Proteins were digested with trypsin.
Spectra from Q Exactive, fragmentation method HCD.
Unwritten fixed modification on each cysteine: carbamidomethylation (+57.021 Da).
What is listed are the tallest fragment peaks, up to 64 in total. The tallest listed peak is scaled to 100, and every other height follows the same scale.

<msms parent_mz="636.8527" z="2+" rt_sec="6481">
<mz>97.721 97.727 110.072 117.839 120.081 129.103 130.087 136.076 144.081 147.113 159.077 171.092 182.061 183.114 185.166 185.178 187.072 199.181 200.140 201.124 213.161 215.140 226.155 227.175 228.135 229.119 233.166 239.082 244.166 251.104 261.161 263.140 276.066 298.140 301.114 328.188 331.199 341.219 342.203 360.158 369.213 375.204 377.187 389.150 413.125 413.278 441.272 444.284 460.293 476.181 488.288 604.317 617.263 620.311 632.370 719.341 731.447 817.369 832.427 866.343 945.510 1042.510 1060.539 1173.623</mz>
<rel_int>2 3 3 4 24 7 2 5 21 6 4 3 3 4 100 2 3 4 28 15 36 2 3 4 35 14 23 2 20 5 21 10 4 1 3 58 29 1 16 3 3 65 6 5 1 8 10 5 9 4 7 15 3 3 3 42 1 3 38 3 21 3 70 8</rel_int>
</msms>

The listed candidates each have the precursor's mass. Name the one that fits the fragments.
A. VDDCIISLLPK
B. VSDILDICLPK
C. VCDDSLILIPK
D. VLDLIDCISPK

Answer: D
The number of matched b and y ions is 3 for A, 3 for B, 3 for C and 13 for D.

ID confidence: 99%
Labelled peaks: 129.103 y1-H2O, 130.087 y1-NH3, 147.113 y1, 183.114 internal-IS-H2O, 185.166 a2, 199.181 internal-LI-CO, 201.124 internal-IS, 213.161 b2, 226.155 y2-H2O, 227.175 internal-LI, 229.119 internal-LD, 244.166 y2, 276.066 internal-DC, 328.188 b3, 331.199 y3, 342.203 internal-LDL, 389.150 internal-IDC, 413.278 a4, 441.272 b4, 444.284 y4, 476.181 internal-DCIS, 604.317 y5, 719.341 y6, 832.427 y7, 945.510 y8, 1060.539 y9, 1173.623 y10